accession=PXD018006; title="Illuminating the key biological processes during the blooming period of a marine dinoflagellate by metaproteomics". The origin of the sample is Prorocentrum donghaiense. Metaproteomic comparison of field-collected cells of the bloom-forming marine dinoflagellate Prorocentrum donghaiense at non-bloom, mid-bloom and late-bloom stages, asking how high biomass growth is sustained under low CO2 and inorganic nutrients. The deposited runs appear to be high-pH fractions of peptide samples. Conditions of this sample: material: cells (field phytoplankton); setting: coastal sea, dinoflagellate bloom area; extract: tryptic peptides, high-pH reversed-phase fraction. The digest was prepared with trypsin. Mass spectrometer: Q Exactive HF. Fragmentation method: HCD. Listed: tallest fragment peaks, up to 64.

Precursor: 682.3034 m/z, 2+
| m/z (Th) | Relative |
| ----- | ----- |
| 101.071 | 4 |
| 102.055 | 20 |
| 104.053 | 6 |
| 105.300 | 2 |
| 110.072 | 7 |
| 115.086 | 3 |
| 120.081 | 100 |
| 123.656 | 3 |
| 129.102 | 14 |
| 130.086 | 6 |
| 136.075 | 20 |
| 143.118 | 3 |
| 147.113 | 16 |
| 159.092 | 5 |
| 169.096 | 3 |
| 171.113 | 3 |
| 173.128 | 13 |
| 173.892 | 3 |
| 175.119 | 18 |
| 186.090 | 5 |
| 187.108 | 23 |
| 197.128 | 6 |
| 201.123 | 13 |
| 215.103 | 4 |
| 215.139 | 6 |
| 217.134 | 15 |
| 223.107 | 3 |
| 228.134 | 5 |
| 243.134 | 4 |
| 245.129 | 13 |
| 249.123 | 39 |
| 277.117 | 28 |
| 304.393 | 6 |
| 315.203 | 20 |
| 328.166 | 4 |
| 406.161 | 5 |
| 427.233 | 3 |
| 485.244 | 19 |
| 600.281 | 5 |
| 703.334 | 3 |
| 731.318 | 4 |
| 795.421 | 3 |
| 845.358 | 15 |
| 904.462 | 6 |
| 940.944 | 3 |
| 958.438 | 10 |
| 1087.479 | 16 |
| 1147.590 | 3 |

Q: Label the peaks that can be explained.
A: 102.055 [imm E], 104.053 [imm M], 120.081 [imm F], 136.075 [imm Y], 175.119 [y1], 215.139 [int(EL-CO)], 228.134 [int(LN)], 243.134 [int(EL)], 249.123 [a2], 277.117 [b2], 406.161 [b3], 485.244 [y3], 600.281 [y4], 731.318 [y5], 845.358 [y6], 958.438 [y7], 1087.479 [y8]

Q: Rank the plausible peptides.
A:
* FEELNMDYFR (confidence 99%)